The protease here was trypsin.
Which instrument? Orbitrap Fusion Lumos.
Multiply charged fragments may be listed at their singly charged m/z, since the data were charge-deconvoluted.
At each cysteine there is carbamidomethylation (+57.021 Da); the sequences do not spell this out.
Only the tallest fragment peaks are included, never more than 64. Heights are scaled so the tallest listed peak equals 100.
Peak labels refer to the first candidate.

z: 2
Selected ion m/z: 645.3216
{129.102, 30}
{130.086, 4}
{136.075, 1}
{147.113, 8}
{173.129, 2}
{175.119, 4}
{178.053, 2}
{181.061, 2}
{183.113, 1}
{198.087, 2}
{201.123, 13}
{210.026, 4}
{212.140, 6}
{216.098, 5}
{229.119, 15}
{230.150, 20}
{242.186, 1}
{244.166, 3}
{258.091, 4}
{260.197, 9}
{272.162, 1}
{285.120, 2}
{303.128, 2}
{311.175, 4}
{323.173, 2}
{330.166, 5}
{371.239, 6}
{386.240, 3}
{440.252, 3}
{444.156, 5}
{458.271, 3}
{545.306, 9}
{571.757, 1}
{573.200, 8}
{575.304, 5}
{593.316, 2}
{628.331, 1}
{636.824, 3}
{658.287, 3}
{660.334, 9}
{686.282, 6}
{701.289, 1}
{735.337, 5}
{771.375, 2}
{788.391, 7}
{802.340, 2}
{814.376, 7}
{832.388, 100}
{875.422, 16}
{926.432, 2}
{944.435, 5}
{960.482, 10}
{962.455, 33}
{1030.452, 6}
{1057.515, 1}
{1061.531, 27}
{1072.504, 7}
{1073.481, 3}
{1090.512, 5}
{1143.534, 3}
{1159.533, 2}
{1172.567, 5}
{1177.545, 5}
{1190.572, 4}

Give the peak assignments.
{"832.388": "y7", "129.102": "y1-H2O", "1061.531": "y9", "230.150": "int(TK)", "229.119": "b2", "201.123": "a2", "960.482": "y8", "260.197": "y2", "147.113": "y1", "573.200": "int(PCGEE)", "814.376": "y7-H2O", "686.282": "int(PCGEEL)", "212.140": "int(TK-H2O)", "1030.452": "b9", "735.337": "y6", "575.304": "y5", "330.166": "b3", "1172.567": "y10-H2O", "444.156": "int(PCGE)", "130.086": "y1-NH3", "258.091": "int(PC)", "1190.572": "y10", "1143.534": "b10", "440.252": "b4-H2O", "242.186": "y2-H2O"}

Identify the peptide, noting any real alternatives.
VETKPCGEELK 99%